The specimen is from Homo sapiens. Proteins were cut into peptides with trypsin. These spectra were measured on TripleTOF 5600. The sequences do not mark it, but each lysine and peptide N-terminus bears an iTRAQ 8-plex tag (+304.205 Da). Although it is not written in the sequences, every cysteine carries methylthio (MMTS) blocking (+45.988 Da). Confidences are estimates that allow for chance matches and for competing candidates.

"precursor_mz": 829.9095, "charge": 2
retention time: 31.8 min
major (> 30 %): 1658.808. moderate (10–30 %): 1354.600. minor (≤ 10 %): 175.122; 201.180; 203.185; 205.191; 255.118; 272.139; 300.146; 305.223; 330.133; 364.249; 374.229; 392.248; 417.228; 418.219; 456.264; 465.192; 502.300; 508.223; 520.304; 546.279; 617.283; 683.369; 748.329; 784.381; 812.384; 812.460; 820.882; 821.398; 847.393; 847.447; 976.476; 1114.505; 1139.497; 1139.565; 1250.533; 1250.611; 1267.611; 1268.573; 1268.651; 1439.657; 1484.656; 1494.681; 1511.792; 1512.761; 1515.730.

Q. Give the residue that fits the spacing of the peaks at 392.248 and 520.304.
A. The gap amounts to 128.056; the matching residue is glutamine (Q) at residue mass 128.059.

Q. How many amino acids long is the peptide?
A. 11 residues.

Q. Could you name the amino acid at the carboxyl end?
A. Arginine, i.e. R.

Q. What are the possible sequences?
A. SQYEVMAEQNR, near certain, 99%

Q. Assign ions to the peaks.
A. 175.122 (y1+) | 272.139 (y2-NH3+) | 300.146 (y5-H2O++) | 364.249 (a1+) | 392.248 (b1+) | 417.228 (y3+) | 502.300 (b2-H2O+) | 520.304 (b2+) | 683.369 (b3+) | 748.329 (y6+) | 821.398 (p-NH3++) | 847.393 (y7+) | 1139.497 (y9+) | 1250.533 (y10-NH3+) | 1658.808 (p+)

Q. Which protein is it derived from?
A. Keratin, type I cytoskeletal 19 (KRT19, P08727), residues 254 to 264.

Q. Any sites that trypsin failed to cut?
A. Missed cleavages: none.

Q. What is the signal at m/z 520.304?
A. m/z 520.304 is identified as b2+, representing the first 2 residues (SQ), charge 1+.

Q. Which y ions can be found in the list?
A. y1, y3, y6, y7 and y9.